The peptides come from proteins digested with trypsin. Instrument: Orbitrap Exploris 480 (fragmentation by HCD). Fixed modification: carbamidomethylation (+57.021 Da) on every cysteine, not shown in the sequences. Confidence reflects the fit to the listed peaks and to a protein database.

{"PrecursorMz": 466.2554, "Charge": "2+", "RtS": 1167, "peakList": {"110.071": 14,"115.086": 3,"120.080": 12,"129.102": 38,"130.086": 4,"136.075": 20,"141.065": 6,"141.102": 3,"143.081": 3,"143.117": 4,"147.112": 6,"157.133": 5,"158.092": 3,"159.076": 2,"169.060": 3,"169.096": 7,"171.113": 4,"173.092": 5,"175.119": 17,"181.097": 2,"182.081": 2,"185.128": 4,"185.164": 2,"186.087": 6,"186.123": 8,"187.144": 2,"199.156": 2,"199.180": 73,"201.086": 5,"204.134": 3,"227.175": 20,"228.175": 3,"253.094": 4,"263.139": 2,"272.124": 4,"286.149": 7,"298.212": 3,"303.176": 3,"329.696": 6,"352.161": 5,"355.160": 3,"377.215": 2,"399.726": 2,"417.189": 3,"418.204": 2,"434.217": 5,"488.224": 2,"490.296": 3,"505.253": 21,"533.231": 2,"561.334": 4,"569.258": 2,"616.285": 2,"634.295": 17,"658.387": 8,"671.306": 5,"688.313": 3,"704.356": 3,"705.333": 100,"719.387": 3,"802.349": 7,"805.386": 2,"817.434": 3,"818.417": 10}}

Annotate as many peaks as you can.
| m/z | ion |
|---|---|
| 157.133 | internal IA-CO |
| 158.092 | y1-NH3 |
| 173.092 | internal AE-CO |
| 175.119 | y1 |
| 185.128 | internal IA |
| 199.180 | a2 |
| 201.086 | internal AE |
| 227.175 | b2 |
| 272.124 | internal AEA |
| 286.149 | y2-NH3 |
| 298.212 | b3 |
| 303.176 | y2 |
| 417.189 | y3-NH3 |
| 434.217 | y3 |
| 488.224 | y4-NH3 |
| 505.253 | y4 |
| 616.285 | y5-H2O |
| 634.295 | y5 |
| 688.313 | y6-NH3 |
| 705.333 | y6 |
| 818.417 | y7 |

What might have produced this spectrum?
LIAEAMQR
Confidence: 0.99
Other candidates: -

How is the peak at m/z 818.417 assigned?
You are looking at y7 at m/z 818.417, which corresponds to the last 7 residues (IAEAMQR), charge 1+.

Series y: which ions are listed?
y1, y2, y3, y4, y5, y6 and y7.

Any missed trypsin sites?
No missed sites.

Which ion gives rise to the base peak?
That peak, m/z 705.333, is y6: the last 6 residues (AEAMQR), charge 1+.